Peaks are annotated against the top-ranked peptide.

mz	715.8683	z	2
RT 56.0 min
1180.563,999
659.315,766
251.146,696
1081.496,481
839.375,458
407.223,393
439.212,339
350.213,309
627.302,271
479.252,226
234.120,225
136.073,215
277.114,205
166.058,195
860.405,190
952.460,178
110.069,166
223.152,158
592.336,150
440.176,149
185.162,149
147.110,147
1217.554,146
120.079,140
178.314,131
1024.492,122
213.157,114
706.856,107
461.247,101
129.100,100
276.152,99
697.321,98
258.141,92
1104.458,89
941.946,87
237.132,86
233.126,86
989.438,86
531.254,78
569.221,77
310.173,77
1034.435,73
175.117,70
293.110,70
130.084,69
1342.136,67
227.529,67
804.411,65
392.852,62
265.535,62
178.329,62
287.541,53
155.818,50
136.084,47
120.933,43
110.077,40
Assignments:
y1 147.110
y2 310.173
y3 407.223
y5 627.302
y7 839.375
y8 952.460
y9 1081.496
y10 1180.563
y11²⁺ 659.315
b2 251.146
b3 350.213
b4 479.252
b5 592.336
b7 804.411
b9 1024.492
y1-H2O 129.100
y1-NH3 130.084
b4-H2O 461.247
a2 223.152
precursor-H2O²⁺ 706.856
int. HV 237.132
immonium H 110.069
immonium Y 136.073
Top candidate: IHVELPDGYPYK
How sure: 0.99
Could also be: -
Modifications: none | Molecular formula: C68H99N15O19 | Precursor mass error: -1.5 ppm | Bonds covered: 9 of 11 | Measured neutral mass: 1429.722 Da | Order not fixed by the main ion series: P6-D7, G8-Y9

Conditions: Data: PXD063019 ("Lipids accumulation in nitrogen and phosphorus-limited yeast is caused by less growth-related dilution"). Species listed for the study: Yarrowia lipolytica and Rhodotorula toruloides. Sample details: strain: IFO0880; material: cells; method: label-free data-dependent acquisition, Orbitrap Fusion Lumos. Proteolysis was carried out with trypsin. Precursors were fragmented using HCD.